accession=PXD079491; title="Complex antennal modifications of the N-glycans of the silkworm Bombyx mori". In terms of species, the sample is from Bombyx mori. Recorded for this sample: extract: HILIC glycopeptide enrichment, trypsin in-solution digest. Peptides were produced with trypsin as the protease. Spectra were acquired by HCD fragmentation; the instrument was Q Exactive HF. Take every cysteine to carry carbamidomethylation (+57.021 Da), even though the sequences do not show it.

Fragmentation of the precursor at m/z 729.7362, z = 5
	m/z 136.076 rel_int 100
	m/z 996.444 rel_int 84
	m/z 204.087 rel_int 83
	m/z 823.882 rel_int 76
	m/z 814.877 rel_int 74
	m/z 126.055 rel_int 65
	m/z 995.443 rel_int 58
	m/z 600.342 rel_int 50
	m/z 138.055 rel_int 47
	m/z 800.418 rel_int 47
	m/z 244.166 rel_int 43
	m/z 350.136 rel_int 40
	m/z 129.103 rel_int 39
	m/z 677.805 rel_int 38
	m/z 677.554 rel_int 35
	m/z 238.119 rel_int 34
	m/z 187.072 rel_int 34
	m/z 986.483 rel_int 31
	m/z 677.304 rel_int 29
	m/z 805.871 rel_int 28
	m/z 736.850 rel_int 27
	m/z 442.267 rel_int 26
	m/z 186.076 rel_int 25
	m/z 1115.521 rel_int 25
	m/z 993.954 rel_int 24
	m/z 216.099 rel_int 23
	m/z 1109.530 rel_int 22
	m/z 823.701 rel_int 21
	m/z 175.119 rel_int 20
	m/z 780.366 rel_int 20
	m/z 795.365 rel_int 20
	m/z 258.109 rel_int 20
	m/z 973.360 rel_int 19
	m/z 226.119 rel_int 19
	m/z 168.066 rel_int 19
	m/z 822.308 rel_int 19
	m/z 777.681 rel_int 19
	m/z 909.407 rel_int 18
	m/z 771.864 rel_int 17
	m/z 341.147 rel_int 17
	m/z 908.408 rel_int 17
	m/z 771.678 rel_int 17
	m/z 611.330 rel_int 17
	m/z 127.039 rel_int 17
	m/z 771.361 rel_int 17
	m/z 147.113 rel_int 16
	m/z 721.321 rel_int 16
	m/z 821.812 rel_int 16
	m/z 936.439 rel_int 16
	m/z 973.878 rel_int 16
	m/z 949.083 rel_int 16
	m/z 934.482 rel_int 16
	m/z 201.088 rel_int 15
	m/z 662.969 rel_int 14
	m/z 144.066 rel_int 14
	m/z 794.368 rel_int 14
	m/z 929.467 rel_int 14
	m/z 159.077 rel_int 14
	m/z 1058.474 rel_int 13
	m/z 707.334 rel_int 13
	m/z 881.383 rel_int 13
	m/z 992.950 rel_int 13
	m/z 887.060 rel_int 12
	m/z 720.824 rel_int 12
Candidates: {"TVRPDEVHHQSGESSPQDENTAQEGEAEGTPTPK": "highly likely"}
PTMs: none
Molecular formula: C148H230N46O62
Precursor error: +5.1 ppm
Matched intensity: 38%
Observed mass: 3643.645 Da
Order not shown by the fragments: T1-H8, H9-E13, P16-Q17, N20-T21, A22-Q23, A27-E28, G29-T30, P31-T32
Fragment assignments:
- 823.882: b15++
- 814.877: b15-H2O++
- 600.342: y6
- 800.418: y8
- 244.166: y2
- 129.103: y1-H2O
- 986.483: y10
- 736.850: b13++
- 442.267: y4
- 1115.521: y11
- 993.954: b18++
- 780.366: b14++
- 258.109: GEA internal
- 777.681: b21+++
- 771.864: b14-H2O++ 13C
- 341.147: PQD internal
- 771.361: b14-H2O++
- 147.113: y1
- 936.439: b17++
- 949.083: b26+++
- 934.482: b8
- 662.969: b18+++
- 929.467: y9
- 1058.474: b19++
- 887.060: b24+++